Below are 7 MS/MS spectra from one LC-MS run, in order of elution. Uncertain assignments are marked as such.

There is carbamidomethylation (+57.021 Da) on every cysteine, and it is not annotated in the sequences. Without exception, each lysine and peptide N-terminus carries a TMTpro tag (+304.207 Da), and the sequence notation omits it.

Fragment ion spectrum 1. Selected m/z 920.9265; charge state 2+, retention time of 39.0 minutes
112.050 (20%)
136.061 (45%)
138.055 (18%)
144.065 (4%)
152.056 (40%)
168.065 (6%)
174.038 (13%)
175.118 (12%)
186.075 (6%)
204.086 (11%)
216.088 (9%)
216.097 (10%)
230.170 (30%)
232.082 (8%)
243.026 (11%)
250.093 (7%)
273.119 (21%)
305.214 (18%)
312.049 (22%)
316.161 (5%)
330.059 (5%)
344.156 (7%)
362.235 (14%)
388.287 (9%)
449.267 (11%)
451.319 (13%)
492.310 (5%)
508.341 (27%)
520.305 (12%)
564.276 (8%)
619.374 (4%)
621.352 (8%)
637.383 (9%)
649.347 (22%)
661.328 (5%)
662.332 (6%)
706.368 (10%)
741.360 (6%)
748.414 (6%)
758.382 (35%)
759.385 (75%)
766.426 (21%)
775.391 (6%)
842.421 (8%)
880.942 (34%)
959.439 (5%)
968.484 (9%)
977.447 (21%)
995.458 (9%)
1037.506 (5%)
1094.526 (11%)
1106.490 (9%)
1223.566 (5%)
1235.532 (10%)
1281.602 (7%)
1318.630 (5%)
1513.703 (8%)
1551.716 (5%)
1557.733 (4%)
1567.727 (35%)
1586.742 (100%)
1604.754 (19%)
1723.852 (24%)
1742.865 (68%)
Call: GSAEGS[+79.9663]SDEEGK
Confidence in the match: 0.95
Precursor error: -0.0 ppm | Intensity explained: 25% | Backbone bonds with an ion: 10 of 11 | Organism: Mus musculus | Order not fixed by the main ion series: S7-D8
Marked peaks:
112.050 (20%) (n/a)
136.061 (45%) (n/a)
138.055 (18%) (n/a)
144.065 (4%) (n/a)
152.056 (40%) (n/a)
168.065 (6%) (n/a)
174.038 (13%) (n/a)
175.118 (12%) (n/a)
186.075 (6%) (n/a)
204.086 (11%) (n/a)
216.088 (9%) (n/a)
216.097 (10%) (n/a)
230.170 (30%) (n/a)
232.082 (8%) (n/a)
243.026 (11%) (n/a)
250.093 (7%) (n/a)
273.119 (21%) (n/a)
305.214 (18%) (intact tag)
312.049 (22%) (n/a)
316.161 (5%) (n/a)
330.059 (5%) (n/a)
344.156 (7%) (n/a)
362.235 (14%) (b1)
388.287 (9%) (n/a)
449.267 (11%) (b2)
451.319 (13%) (y1)
492.310 (5%) (a3)
508.341 (27%) (y2)
520.305 (12%) (b3)
564.276 (8%) (n/a)
619.374 (4%) (y3-H2O)
621.352 (8%) (a4)
637.383 (9%) (y3)
649.347 (22%) (b4)
661.328 (5%) (n/a)
662.332 (6%) (n/a)
706.368 (10%) (b5)
741.360 (6%) (n/a)
748.414 (6%) (y4-H2O)
758.382 (35%) (n/a)
759.385 (75%) (n/a)
766.426 (21%) (y4)
775.391 (6%) (b6-H3PO4)
842.421 (8%) (n/a)
880.942 (34%) (n/a)
959.439 (5%) (n/a)
968.484 (9%) (y6)
977.447 (21%) (b8-H3PO4)
995.458 (9%) (n/a)
1037.506 (5%) (y7-H3PO4)
1094.526 (11%) (y8-H3PO4)
1106.490 (9%) (b9-H3PO4)
1223.566 (5%) (y9-H3PO4)
1235.532 (10%) (b10-H3PO4)
1281.602 (7%) (n/a)
1318.630 (5%) (n/a)
1513.703 (8%) (n/a)
1551.716 (5%) (n/a)
1557.733 (4%) (n/a)
1567.727 (35%) (n/a)
1586.742 (100%) (n/a)
1604.754 (19%) (n/a)
1723.852 (24%) (n/a)
1742.865 (68%) (n/a)

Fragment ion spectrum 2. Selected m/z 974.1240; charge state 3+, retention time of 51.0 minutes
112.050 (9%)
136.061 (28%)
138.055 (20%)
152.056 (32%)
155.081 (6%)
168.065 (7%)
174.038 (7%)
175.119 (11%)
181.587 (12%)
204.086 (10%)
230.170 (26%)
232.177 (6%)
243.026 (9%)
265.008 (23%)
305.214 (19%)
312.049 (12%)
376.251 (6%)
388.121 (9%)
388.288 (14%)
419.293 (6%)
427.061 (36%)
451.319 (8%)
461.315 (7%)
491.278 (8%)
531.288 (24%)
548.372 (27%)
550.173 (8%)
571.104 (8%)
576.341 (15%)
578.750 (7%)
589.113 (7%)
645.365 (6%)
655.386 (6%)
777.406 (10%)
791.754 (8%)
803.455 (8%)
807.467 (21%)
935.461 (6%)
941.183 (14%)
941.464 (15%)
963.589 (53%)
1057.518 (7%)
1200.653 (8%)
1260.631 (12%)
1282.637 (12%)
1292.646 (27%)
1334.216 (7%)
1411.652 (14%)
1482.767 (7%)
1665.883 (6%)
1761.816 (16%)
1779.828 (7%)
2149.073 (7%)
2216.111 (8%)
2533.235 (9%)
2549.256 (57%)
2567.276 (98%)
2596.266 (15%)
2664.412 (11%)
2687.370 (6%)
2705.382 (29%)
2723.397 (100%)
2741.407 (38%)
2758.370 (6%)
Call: RDS[+79.9663]S[+79.9663]ESQLASTESDKPTTGR
Confidence in the match: 0.40
Runners-up: RDS[+79.9663]SES[+79.9663]QLASTESDKPTTGR (confidence 0.30); RDSS[+79.9663]ES[+79.9663]QLASTESDKPTTGR (confidence 0.15)
Organism: Mus musculus
Marked peaks, assuming the first:
112.050 (9%) (n/a)
136.061 (28%) (n/a)
138.055 (20%) (n/a)
152.056 (32%) (n/a)
155.081 (6%) (n/a)
168.065 (7%) (n/a)
174.038 (7%) (n/a)
175.119 (11%) (y1)
181.587 (12%) (n/a)
204.086 (10%) (n/a)
230.170 (26%) (n/a)
232.177 (6%) (n/a)
243.026 (9%) (n/a)
265.008 (23%) (n/a)
305.214 (19%) (intact tag)
312.049 (12%) (n/a)
376.251 (6%) (n/a)
388.121 (9%) (n/a)
388.288 (14%) (n/a)
419.293 (6%) (n/a)
427.061 (36%) (n/a)
451.319 (8%) (n/a)
461.315 (7%) (b1)
491.278 (8%) (n/a)
531.288 (24%) (y5)
548.372 (27%) (n/a)
550.173 (8%) (n/a)
571.104 (8%) (n/a)
576.341 (15%) (b2)
578.750 (7%) (b7-H3PO4 2+)
589.113 (7%) (n/a)
645.365 (6%) (b3-H3PO4)
655.386 (6%) (n/a)
777.406 (10%) (y12 2+)
791.754 (8%) (n/a)
803.455 (8%) (n/a)
807.467 (21%) (n/a)
935.461 (6%) (n/a)
941.183 (14%) (n/a)
941.464 (15%) (parent-H3PO4 3+)
963.589 (53%) (y6)
1057.518 (7%) (n/a)
1200.653 (8%) (n/a)
1260.631 (12%) (n/a)
1282.637 (12%) (n/a)
1292.646 (27%) (n/a)
1334.216 (7%) (n/a)
1411.652 (14%) (n/a)
1482.767 (7%) (y11)
1665.883 (6%) (n/a)
1761.816 (16%) (n/a)
1779.828 (7%) (n/a)
2149.073 (7%) (n/a)
2216.111 (8%) (n/a)
2533.235 (9%) (n/a)
2549.256 (57%) (n/a)
2567.276 (98%) (n/a)
2596.266 (15%) (n/a)
2664.412 (11%) (n/a)
2687.370 (6%) (n/a)
2705.382 (29%) (n/a)
2723.397 (100%) (n/a)
2741.407 (38%) (n/a)
2758.370 (6%) (n/a)

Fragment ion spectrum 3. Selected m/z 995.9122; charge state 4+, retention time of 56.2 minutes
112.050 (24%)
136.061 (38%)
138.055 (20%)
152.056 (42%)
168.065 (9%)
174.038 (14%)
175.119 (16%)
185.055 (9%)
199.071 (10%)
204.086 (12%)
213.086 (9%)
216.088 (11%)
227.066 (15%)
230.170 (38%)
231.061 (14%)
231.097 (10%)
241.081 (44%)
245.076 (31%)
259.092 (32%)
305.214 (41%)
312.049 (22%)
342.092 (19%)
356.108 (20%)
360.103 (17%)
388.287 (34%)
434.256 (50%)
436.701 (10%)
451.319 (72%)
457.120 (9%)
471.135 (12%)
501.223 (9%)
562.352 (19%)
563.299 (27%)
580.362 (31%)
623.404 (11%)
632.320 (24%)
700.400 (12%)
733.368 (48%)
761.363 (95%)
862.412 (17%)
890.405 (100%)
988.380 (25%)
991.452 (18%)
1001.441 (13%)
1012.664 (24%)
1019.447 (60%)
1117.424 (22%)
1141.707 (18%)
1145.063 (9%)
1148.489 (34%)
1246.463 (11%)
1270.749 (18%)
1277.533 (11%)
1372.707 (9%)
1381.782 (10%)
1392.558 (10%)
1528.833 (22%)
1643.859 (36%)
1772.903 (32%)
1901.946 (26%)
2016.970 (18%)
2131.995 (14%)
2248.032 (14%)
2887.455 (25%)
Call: EES[+79.9663]EEEEEDDEDDDEEDEEEEKEK
Confidence in the match: 0.99
Precursor error: -0.3 ppm | Intensity explained: 66% | Backbone bonds with an ion: 17 of 23 | Organism: Mus musculus | Order not fixed by the main ion series: S3-E5, E8-D12
Marked peaks:
112.050 (24%) (n/a)
136.061 (38%) (n/a)
138.055 (20%) (n/a)
152.056 (42%) (n/a)
168.065 (9%) (n/a)
174.038 (14%) (n/a)
175.119 (16%) (n/a)
185.055 (9%) (n/a)
199.071 (10%) (n/a)
204.086 (12%) (n/a)
213.086 (9%) (n/a)
216.088 (11%) (n/a)
227.066 (15%) (int ED-H2O)
230.170 (38%) (n/a)
231.061 (14%) (int DD)
231.097 (10%) (int EE-CO)
241.081 (44%) (int EE-H2O)
245.076 (31%) (int ED)
259.092 (32%) (int EE)
305.214 (41%) (intact tag)
312.049 (22%) (n/a)
342.092 (19%) (int EDD-H2O)
356.108 (20%) (n/a)
360.103 (17%) (int EDD)
388.287 (34%) (n/a)
434.256 (50%) (b1)
436.701 (10%) (n/a)
451.319 (72%) (y1)
457.120 (9%) (n/a)
471.135 (12%) (n/a)
501.223 (9%) (n/a)
562.352 (19%) (y2-H2O)
563.299 (27%) (b2)
580.362 (31%) (y2)
623.404 (11%) (n/a)
632.320 (24%) (b3-H3PO4)
700.400 (12%) (y6 2+)
733.368 (48%) (n/a)
761.363 (95%) (b4-H3PO4)
862.412 (17%) (n/a)
890.405 (100%) (b5-H3PO4)
988.380 (25%) (b5)
991.452 (18%) (n/a)
1001.441 (13%) (n/a)
1012.664 (24%) (y3)
1019.447 (60%) (b6-H3PO4)
1117.424 (22%) (b6)
1141.707 (18%) (y4)
1145.063 (9%) (n/a)
1148.489 (34%) (b7-H3PO4)
1246.463 (11%) (b7)
1270.749 (18%) (y5)
1277.533 (11%) (b8-H3PO4)
1372.707 (9%) (n/a)
1381.782 (10%) (y6-H2O)
1392.558 (10%) (b9-H3PO4)
1528.833 (22%) (y7)
1643.859 (36%) (y8)
1772.903 (32%) (y9)
1901.946 (26%) (y10)
2016.970 (18%) (y11)
2131.995 (14%) (y12)
2248.032 (14%) (n/a)
2887.455 (25%) (n/a)

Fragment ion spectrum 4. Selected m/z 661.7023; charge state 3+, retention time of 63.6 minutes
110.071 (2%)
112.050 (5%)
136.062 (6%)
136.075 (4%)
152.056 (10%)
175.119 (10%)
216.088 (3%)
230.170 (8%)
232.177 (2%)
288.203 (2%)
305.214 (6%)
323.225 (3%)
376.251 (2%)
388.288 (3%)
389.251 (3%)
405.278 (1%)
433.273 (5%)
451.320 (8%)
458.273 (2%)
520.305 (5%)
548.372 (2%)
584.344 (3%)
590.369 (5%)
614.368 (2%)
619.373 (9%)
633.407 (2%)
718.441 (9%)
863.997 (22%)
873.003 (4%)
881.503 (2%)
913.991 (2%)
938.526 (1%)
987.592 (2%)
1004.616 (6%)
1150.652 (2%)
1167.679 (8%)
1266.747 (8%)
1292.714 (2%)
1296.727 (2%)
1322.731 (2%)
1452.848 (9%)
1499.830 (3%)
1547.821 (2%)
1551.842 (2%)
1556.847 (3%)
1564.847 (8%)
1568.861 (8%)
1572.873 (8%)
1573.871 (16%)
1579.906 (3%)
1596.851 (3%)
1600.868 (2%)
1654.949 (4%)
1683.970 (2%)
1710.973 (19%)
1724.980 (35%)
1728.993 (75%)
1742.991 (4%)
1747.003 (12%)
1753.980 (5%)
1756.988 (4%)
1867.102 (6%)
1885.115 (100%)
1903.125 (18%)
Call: QSVVYGGKS[+79.9663]TIR
Confidence in the match: 0.95
Precursor error: +0.2 ppm | Intensity explained: 17% | Backbone bonds with an ion: 9 of 11 | Organism: Mus musculus | Order not fixed by the main ion series: G7-S9
Marked peaks:
110.071 (2%) (n/a)
112.050 (5%) (n/a)
136.062 (6%) (n/a)
136.075 (4%) (immonium Y)
152.056 (10%) (n/a)
175.119 (10%) (y1)
216.088 (3%) (n/a)
230.170 (8%) (n/a)
232.177 (2%) (n/a)
288.203 (2%) (y2)
305.214 (6%) (intact tag)
323.225 (3%) (n/a)
376.251 (2%) (n/a)
388.288 (3%) (n/a)
389.251 (3%) (y3)
405.278 (1%) (a1)
433.273 (5%) (b1)
451.320 (8%) (n/a)
458.273 (2%) (y4-H3PO4)
520.305 (5%) (b2)
548.372 (2%) (n/a)
584.344 (3%) (y8-H3PO4 2+)
590.369 (5%) (n/a)
614.368 (2%) (n/a)
619.373 (9%) (b3)
633.407 (2%) (n/a)
718.441 (9%) (b4)
863.997 (22%) (n/a)
873.003 (4%) (n/a)
881.503 (2%) (b5)
913.991 (2%) (n/a)
938.526 (1%) (b6)
987.592 (2%) (n/a)
1004.616 (6%) (y7-H3PO4)
1150.652 (2%) (n/a)
1167.679 (8%) (y8-H3PO4)
1266.747 (8%) (y9-H3PO4)
1292.714 (2%) (n/a)
1296.727 (2%) (n/a)
1322.731 (2%) (n/a)
1452.848 (9%) (y11-H3PO4)
1499.830 (3%) (n/a)
1547.821 (2%) (n/a)
1551.842 (2%) (n/a)
1556.847 (3%) (n/a)
1564.847 (8%) (n/a)
1568.861 (8%) (n/a)
1572.873 (8%) (n/a)
1573.871 (16%) (n/a)
1579.906 (3%) (n/a)
1596.851 (3%) (n/a)
1600.868 (2%) (n/a)
1654.949 (4%) (n/a)
1683.970 (2%) (n/a)
1710.973 (19%) (n/a)
1724.980 (35%) (n/a)
1728.993 (75%) (n/a)
1742.991 (4%) (n/a)
1747.003 (12%) (n/a)
1753.980 (5%) (n/a)
1756.988 (4%) (n/a)
1867.102 (6%) (n/a)
1885.115 (100%) (n/a)
1903.125 (18%) (n/a)

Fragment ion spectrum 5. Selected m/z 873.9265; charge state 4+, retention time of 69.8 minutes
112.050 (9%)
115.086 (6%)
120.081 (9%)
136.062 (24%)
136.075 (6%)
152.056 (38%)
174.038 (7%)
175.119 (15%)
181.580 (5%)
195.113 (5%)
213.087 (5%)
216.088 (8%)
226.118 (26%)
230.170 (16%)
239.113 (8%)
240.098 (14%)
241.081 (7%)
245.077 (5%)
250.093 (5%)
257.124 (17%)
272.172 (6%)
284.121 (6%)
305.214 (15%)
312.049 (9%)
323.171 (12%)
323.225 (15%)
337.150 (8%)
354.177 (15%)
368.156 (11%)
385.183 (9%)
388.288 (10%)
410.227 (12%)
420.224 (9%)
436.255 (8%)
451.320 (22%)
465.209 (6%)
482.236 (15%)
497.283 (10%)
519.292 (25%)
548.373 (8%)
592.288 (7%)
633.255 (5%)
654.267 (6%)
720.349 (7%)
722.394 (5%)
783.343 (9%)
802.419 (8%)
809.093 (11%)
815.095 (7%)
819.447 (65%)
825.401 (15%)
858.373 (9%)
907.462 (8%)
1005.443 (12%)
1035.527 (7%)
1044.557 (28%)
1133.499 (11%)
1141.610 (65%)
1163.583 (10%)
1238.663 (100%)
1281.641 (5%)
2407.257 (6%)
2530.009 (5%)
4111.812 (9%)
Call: MT[+79.9663]PSGFQQQQQQPQQQPPPQPPQPQPR
Confidence in the match: 0.98
Precursor error: +1.1 ppm | Intensity explained: 62% | Backbone bonds with an ion: 12 of 26 | Organism: Mus musculus | Order not fixed by the main ion series: T2-G5, Q8-Q16, P19-Q20, P22-Q23, P24-Q25
Marked peaks:
112.050 (9%) (n/a)
115.086 (6%) (n/a)
120.081 (9%) (immonium F)
136.062 (24%) (n/a)
136.075 (6%) (n/a)
152.056 (38%) (n/a)
174.038 (7%) (n/a)
175.119 (15%) (y1)
181.580 (5%) (n/a)
195.113 (5%) (int PP)
213.087 (5%) (n/a)
216.088 (8%) (n/a)
226.118 (26%) (int QP)
230.170 (16%) (n/a)
239.113 (8%) (n/a)
240.098 (14%) (n/a)
241.081 (7%) (n/a)
245.077 (5%) (n/a)
250.093 (5%) (n/a)
257.124 (17%) (int QQ)
272.172 (6%) (y2)
284.121 (6%) (n/a)
305.214 (15%) (intact tag)
312.049 (9%) (n/a)
323.171 (12%) (int QPP)
323.225 (15%) (n/a)
337.150 (8%) (n/a)
354.177 (15%) (int QQP)
368.156 (11%) (n/a)
385.183 (9%) (int QQQ)
388.288 (10%) (n/a)
410.227 (12%) (y7 2+)
420.224 (9%) (int QPPP)
436.255 (8%) (b1)
451.320 (22%) (n/a)
465.209 (6%) (n/a)
482.236 (15%) (int QQQP)
497.283 (10%) (y4)
519.292 (25%) (b2-H3PO4)
548.373 (8%) (n/a)
592.288 (7%) (n/a)
633.255 (5%) (n/a)
654.267 (6%) (n/a)
720.349 (7%) (n/a)
722.394 (5%) (y6)
783.343 (9%) (b4-H2O)
802.419 (8%) (y7-NH3)
809.093 (11%) (n/a)
815.095 (7%) (n/a)
819.447 (65%) (y7)
825.401 (15%) (n/a)
858.373 (9%) (b5)
907.462 (8%) (b6-H3PO4)
1005.443 (12%) (b6)
1035.527 (7%) (b7-H3PO4)
1044.557 (28%) (y9)
1133.499 (11%) (b7)
1141.610 (65%) (y10)
1163.583 (10%) (b8-H3PO4)
1238.663 (100%) (y11)
1281.641 (5%) (n/a)
2407.257 (6%) (n/a)
2530.009 (5%) (n/a)
4111.812 (9%) (n/a)

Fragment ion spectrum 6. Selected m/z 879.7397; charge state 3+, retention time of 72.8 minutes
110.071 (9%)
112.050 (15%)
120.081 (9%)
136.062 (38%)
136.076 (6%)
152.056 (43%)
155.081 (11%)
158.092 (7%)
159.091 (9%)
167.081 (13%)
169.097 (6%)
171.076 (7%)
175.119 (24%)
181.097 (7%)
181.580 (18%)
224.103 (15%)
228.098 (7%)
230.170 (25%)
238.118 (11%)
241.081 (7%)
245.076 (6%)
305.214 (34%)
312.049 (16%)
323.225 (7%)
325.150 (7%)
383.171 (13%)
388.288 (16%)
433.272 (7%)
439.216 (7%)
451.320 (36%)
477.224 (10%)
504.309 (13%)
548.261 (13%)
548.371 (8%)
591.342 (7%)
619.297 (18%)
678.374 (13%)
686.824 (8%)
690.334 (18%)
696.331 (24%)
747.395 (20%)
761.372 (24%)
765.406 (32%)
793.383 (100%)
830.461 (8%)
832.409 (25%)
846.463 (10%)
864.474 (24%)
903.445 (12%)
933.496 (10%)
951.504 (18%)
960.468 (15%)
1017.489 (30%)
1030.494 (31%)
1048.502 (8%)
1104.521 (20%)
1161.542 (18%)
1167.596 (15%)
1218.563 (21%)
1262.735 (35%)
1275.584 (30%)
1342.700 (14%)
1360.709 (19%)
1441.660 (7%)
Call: GAASSSVSFS[+79.9663]PGGGSGGAAAAAAAACR
Confidence in the match: 0.98
Precursor error: -0.1 ppm | Intensity explained: 47% | Backbone bonds with an ion: 22 of 26 | Organism: Mus musculus | Order not fixed by the main ion series: G1-A2, F9-S10, A24-C26
Marked peaks:
110.071 (9%) (n/a)
112.050 (15%) (n/a)
120.081 (9%) (immonium F)
136.062 (38%) (n/a)
136.076 (6%) (n/a)
152.056 (43%) (n/a)
155.081 (11%) (int PG)
158.092 (7%) (y1-NH3)
159.091 (9%) (n/a)
167.081 (13%) (n/a)
169.097 (6%) (n/a)
171.076 (7%) (n/a)
175.119 (24%) (y1)
181.097 (7%) (n/a)
181.580 (18%) (n/a)
224.103 (15%) (n/a)
228.098 (7%) (n/a)
230.170 (25%) (n/a)
238.118 (11%) (n/a)
241.081 (7%) (n/a)
245.076 (6%) (n/a)
305.214 (34%) (intact tag)
312.049 (16%) (n/a)
323.225 (7%) (n/a)
325.150 (7%) (n/a)
383.171 (13%) (n/a)
388.288 (16%) (n/a)
433.272 (7%) (b2)
439.216 (7%) (n/a)
451.320 (36%) (n/a)
477.224 (10%) (y4)
504.309 (13%) (b3)
548.261 (13%) (y5)
548.371 (8%) (n/a)
591.342 (7%) (b4)
619.297 (18%) (y6)
678.374 (13%) (b5)
686.824 (8%) (y17 2+)
690.334 (18%) (y7)
696.331 (24%) (n/a)
747.395 (20%) (b6-H2O)
761.372 (24%) (y8)
765.406 (32%) (b6)
793.383 (100%) (n/a)
830.461 (8%) (n/a)
832.409 (25%) (y9)
846.463 (10%) (b7-H2O)
864.474 (24%) (b7)
903.445 (12%) (y10)
933.496 (10%) (b8-H2O)
951.504 (18%) (b8)
960.468 (15%) (y11)
1017.489 (30%) (y12)
1030.494 (31%) (n/a)
1048.502 (8%) (n/a)
1104.521 (20%) (y13)
1161.542 (18%) (y14)
1167.596 (15%) (b10-H3PO4)
1218.563 (21%) (y15)
1262.735 (35%) (n/a)
1275.584 (30%) (y16)
1342.700 (14%) (n/a)
1360.709 (19%) (n/a)
1441.660 (7%) (y18-H3PO4)

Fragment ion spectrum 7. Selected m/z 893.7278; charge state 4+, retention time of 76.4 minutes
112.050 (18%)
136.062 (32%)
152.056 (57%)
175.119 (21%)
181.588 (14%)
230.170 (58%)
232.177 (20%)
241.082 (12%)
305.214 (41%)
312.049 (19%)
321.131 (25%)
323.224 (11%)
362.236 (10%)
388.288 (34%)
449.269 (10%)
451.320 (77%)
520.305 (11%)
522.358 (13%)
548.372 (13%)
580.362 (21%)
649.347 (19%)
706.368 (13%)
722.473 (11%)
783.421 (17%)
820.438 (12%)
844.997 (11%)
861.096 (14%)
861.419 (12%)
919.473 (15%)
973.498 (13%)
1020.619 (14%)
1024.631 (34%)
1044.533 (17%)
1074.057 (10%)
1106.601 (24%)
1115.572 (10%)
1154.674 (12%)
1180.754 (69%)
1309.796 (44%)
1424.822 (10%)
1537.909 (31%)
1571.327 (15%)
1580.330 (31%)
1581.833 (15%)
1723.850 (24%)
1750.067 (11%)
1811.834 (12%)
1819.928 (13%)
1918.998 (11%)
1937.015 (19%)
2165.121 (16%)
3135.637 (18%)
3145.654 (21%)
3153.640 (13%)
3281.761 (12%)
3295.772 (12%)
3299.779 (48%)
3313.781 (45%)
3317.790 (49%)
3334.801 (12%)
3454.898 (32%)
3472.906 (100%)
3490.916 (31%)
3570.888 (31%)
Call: GSAEGS[+79.9663]SDEEGKLVIDEPAKEK
Confidence in the match: 0.50
Runners-up: GSAEGSS[+79.9663]DEEGKLVIDEPAKEK (confidence 0.45)
Organism: Mus musculus
Marked peaks, assuming the first:
112.050 (18%) (n/a)
136.062 (32%) (n/a)
152.056 (57%) (n/a)
175.119 (21%) (n/a)
181.588 (14%) (n/a)
230.170 (58%) (n/a)
232.177 (20%) (n/a)
241.082 (12%) (n/a)
305.214 (41%) (intact tag)
312.049 (19%) (n/a)
321.131 (25%) (n/a)
323.224 (11%) (n/a)
362.236 (10%) (b1)
388.288 (34%) (n/a)
449.269 (10%) (b2)
451.320 (77%) (y1)
520.305 (11%) (b3)
522.358 (13%) (n/a)
548.372 (13%) (n/a)
580.362 (21%) (y2)
649.347 (19%) (b4)
706.368 (13%) (b5)
722.473 (11%) (n/a)
783.421 (17%) (n/a)
820.438 (12%) (n/a)
844.997 (11%) (n/a)
861.096 (14%) (n/a)
861.419 (12%) (n/a)
919.473 (15%) (b13-H3PO4 2+)
973.498 (13%) (n/a)
1020.619 (14%) (n/a)
1024.631 (34%) (n/a)
1044.533 (17%) (n/a)
1074.057 (10%) (n/a)
1106.601 (24%) (n/a)
1115.572 (10%) (n/a)
1154.674 (12%) (n/a)
1180.754 (69%) (y5)
1309.796 (44%) (y6)
1424.822 (10%) (y7)
1537.909 (31%) (y8)
1571.327 (15%) (n/a)
1580.330 (31%) (n/a)
1581.833 (15%) (n/a)
1723.850 (24%) (n/a)
1750.067 (11%) (y10)
1811.834 (12%) (n/a)
1819.928 (13%) (n/a)
1918.998 (11%) (n/a)
1937.015 (19%) (b14-H3PO4)
2165.121 (16%) (b16-H3PO4)
3135.637 (18%) (n/a)
3145.654 (21%) (n/a)
3153.640 (13%) (n/a)
3281.761 (12%) (n/a)
3295.772 (12%) (n/a)
3299.779 (48%) (n/a)
3313.781 (45%) (n/a)
3317.790 (49%) (n/a)
3334.801 (12%) (n/a)
3454.898 (32%) (n/a)
3472.906 (100%) (n/a)
3490.916 (31%) (n/a)
3570.888 (31%) (n/a)

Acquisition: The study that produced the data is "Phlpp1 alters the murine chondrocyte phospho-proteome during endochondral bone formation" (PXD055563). This sample is of Mus musculus origin. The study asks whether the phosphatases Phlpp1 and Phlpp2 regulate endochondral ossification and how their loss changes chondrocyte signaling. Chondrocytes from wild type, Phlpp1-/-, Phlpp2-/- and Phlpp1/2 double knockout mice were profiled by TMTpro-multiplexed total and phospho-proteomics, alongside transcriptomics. The sample: material: chondrocytes; extract: phosphopeptide enriched (Fe-NTA); fraction: 06. enzyme=trypsin. MS instrument: Orbitrap Fusion Lumos.